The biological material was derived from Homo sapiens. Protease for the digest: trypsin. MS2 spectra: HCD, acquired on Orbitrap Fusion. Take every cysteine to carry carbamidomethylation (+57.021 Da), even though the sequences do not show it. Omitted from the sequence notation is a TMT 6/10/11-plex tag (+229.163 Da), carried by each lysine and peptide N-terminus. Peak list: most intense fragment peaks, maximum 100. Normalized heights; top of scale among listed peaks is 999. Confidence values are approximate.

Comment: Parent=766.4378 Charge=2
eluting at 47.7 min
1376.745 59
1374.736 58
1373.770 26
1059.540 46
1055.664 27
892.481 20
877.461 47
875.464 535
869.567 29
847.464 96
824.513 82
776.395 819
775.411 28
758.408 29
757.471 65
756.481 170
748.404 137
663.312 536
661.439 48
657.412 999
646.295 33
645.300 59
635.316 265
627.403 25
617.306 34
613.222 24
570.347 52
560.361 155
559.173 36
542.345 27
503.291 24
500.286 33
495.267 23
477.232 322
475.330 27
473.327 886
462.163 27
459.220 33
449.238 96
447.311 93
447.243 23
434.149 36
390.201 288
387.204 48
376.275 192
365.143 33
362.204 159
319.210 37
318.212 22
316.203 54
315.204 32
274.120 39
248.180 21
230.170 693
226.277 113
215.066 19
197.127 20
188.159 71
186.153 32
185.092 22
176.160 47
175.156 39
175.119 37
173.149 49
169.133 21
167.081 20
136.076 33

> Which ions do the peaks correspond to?
| m/z | ion |
|---|---|
| 657.412 | y4 |
| 473.327 | y2 |
| 776.395 | b4 |
| 230.170 | whole tag |
| 663.312 | b3 |
| 875.464 | b5 |
| 477.232 | b2 |
| 390.201 | b1 |
| 635.316 | a3 |
| 376.275 | y1 |
| 756.481 | y5 |
| 362.204 | a1 |
| 560.361 | y3 |
| 748.404 | a4 |
| 449.238 | a2 |
| 847.464 | a5 |
| 645.300 | b3-H2O |
| 387.204 | int(SWL) |
| 1059.540 | b7 |
| 274.120 | int(SW) |
| 459.220 | b2-H2O |
| 869.567 | y6 |
| 542.345 | y3-H2O |
| 185.092 | int(PS) |
| 169.133 | int(VP-CO) |
| 197.127 | int(VP) |
| 167.081 | int(PS-H2O) |

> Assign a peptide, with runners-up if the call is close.
- CSWLVPSPK | confident, 99%

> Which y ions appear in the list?
y1, y2, y3, y4, y5 and y6.